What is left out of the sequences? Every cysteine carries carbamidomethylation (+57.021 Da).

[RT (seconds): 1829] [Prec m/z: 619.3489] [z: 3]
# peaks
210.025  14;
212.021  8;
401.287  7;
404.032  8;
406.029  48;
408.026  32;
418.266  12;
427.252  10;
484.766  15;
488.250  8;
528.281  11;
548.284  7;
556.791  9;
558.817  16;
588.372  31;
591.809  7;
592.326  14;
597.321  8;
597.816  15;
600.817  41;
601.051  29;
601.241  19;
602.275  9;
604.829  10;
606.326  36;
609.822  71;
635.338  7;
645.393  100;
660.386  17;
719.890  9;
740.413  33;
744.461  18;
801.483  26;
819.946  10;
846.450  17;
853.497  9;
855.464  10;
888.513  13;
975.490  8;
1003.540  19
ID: MNKPIGVIDSGVGGLTVAK (very strong)
Error: +0.6 ppm | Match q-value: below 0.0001 | Organism: Staphylococcus aureus | Residues the ladder does not order: M1-V7, G14-L15, T16-V17
Peak annotations: y4 at 418.266, y6 at 588.372, y7 at 645.393, y8 at 744.461, y9 at 801.483, y10 at 888.513, y11 at 1003.540, y12^2 at 558.817, b7 at 740.413, b8 at 853.497, b8^2 at 427.252, b9^2 at 484.766, b10^2 at 528.281, b11^2 at 556.791, b12^2 at 606.326, b15^2 at 719.890, b17^2 at 819.946, b18^2 at 855.464, b11-NH3^2 at 548.284, b12-H2O^2 at 597.321, b12-NH3^2 at 597.816

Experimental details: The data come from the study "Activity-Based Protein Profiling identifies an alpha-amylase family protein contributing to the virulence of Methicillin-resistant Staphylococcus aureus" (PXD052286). The sample was obtained from Staphylococcus aureus. Live cells labelled with biotinylated probes (2 µM) or DMSO, lysed in RIPA, streptavidin enrichment, on-bead trypsin digestion, C18 cleanup; nanoLC C18 60 min gradient, Orbitrap Exploris 480 DDA Top20; Proteome Discoverer 2.5. Recorded for this sample: strain: USA300 JE2; material: cells; medium: tryptic soy agar with 100 mM MgCl2; time: 24 h growth; extract: streptavidin enrichment of probe-labelled proteins. Digested with trypsin. Tandem mass spectra were obtained by CID.